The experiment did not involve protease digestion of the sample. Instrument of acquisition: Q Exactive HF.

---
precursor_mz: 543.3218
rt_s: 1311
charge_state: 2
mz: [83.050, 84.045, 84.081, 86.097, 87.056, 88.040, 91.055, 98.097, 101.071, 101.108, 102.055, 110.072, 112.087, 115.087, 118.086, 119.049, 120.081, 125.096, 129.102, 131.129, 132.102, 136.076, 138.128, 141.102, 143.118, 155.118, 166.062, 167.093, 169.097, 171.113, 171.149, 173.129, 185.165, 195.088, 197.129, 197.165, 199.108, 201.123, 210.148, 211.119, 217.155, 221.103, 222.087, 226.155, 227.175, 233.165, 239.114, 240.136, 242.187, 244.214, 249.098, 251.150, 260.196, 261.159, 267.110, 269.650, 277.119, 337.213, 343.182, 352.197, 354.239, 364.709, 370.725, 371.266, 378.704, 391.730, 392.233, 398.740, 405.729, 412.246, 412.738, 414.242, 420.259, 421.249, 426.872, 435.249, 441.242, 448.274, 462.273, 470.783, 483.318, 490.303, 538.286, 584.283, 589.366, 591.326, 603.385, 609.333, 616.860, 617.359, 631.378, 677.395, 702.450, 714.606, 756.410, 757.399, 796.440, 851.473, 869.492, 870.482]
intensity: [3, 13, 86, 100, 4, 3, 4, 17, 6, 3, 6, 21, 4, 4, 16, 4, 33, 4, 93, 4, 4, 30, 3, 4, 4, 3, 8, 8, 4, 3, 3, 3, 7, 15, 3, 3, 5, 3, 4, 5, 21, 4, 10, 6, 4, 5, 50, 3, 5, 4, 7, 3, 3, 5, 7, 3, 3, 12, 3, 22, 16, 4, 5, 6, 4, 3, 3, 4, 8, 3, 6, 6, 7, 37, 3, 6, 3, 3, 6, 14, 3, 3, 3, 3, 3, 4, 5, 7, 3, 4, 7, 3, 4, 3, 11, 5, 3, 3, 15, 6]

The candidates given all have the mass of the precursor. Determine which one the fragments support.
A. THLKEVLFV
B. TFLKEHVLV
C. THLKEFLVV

C fits best. Count of matched b and y ions: 4 for A, 4 for B and 9 for C.

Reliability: confident
Peaks accounted for:
ion	m/z
y1+	118.09
y2+	217.16
b2+	239.11
b3+	352.20
b5+	609.33
b6+	756.41
b6++	378.70
b7+	869.49
b7++	435.25
b2-H2O+	221.10
b5-H2O+	591.33
b7-H2O+	851.47
a2+	211.12
imm E-H2O	84.05
imm K-NH3	84.08
imm L/I	86.10
imm K	101.11
imm E	102.06
imm H	110.07
imm F	120.08